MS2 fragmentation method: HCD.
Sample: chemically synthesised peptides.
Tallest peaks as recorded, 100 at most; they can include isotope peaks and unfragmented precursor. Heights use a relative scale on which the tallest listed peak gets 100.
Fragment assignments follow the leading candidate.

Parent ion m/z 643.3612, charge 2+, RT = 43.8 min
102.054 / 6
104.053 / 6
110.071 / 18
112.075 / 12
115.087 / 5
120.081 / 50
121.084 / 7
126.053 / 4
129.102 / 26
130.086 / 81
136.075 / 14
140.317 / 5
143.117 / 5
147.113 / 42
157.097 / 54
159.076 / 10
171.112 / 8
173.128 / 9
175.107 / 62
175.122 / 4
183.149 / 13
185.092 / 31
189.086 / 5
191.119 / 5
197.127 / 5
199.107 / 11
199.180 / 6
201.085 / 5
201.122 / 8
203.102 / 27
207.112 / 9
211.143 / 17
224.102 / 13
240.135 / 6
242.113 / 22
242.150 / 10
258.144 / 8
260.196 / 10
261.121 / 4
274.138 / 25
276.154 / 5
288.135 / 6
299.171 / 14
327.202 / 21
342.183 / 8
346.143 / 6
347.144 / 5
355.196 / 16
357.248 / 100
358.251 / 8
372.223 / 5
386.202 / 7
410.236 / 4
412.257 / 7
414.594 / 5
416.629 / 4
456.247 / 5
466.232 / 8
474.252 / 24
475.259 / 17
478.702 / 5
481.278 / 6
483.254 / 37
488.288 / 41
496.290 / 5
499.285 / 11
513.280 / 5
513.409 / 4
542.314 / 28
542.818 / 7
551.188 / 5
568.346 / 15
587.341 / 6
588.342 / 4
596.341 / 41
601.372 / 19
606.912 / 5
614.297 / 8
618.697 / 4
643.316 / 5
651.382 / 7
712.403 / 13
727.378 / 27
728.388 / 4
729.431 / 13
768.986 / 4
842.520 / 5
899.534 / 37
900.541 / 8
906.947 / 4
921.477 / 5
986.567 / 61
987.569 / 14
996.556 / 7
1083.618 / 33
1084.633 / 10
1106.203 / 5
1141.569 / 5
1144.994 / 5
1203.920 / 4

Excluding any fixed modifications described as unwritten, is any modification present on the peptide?
None.

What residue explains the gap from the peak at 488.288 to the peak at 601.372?
The observed gap, 113.084, agrees with the residue mass of leucine or isoleucine (L/I), 113.084.

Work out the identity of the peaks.
- y1+, 147.113
- y2+, 260.196
- y3+, 357.248
- y4+, 488.288
- y5+, 601.372
- y6+, 729.431
- y7+, 842.520
- y8+, 899.534
- y9+, 986.567
- y10+, 1083.618
- y10++, 542.314
- b2+, 203.102
- y1-H2O+, 129.102
- y1-NH3+, 130.086
- y6-NH3+, 712.403
- b2-H2O+, 185.092
- a2+, 175.107
- int. GL-CO, 143.117
- int. GL, 171.112
- int. PL-CO, 183.149
- int. TP, 199.107
- int. PL, 211.143
- int. PSG-H2O, 224.102
- int. SGL-H2O, 240.135
- int. PSG, 242.113
- int. LQ, 242.150
- int. SGL, 258.144
- int. GLQ, 299.171
- int. IMP, 342.183
- int. PSGL, 355.196
- int. SGLQ, 386.202
- int. GLQI, 412.257
- int. PSGLQ, 483.254
- int. PSGLQI, 596.341
- M immonium, 104.053
- y3+ isotope, 358.251
- y10++ isotope, 542.818
- y8+ isotope, 900.541
- y9+ isotope, 987.569

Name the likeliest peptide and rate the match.
TTPSGLQIMPLK [99%]

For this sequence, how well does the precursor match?
From the calculated m/z, 643.3629, an error of -2.6 ppm follows.

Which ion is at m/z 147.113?
The ion y1+ gives the peak at m/z 147.113; it corresponds to the last residue (K), charge 1+.

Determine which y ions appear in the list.
y1, y2, y3, y4, y5, y6, y7, y8, y9 and y10.